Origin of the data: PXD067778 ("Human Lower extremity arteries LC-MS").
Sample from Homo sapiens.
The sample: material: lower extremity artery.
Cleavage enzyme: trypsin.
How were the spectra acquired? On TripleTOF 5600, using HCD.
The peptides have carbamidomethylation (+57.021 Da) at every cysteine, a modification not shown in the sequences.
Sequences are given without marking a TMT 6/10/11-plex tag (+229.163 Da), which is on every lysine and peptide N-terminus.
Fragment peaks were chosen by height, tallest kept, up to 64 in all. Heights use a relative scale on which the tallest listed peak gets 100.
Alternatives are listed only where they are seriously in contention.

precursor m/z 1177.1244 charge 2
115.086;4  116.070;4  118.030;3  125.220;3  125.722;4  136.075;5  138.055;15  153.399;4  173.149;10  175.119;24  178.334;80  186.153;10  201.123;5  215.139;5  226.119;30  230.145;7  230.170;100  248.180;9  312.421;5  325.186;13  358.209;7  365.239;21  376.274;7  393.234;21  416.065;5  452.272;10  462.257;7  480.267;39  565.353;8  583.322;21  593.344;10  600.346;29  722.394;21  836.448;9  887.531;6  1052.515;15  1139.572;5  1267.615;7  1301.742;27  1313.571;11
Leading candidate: YSIENTDSSSLLTIPQVTR
Certainty: 90%
Molecular formula: C99[13C]4H170N25[15N]O36
Theoretical neutral mass: 2352.2376 Da
Backbone bonds with an ion: 7 of 18
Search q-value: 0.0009
Protein match: Titin (TTN, Q8WZ42)
Organism: Homo sapiens
Observed mass: 2352.234 Da
Stretches of unproven order: N5-D7, S8-I14, P15-T18
Peak identities: [(136.075, "imm. Y"), (175.119, "y1"), (201.123, "SI internal"), (215.139, "LT internal"), (226.119, "PQ internal"), (230.170, "cleaved tag"), (325.186, "PQV internal"), (358.209, "y3-NH3"), (365.239, "a1"), (393.234, "b1"), (452.272, "a2"), (462.257, "b2-H2O"), (480.267, "b2"), (565.353, "a3"), (583.322, "y5-NH3"), (593.344, "b3"), (600.346, "y5"), (722.394, "b4"), (1052.515, "b7"), (1301.742, "y12")]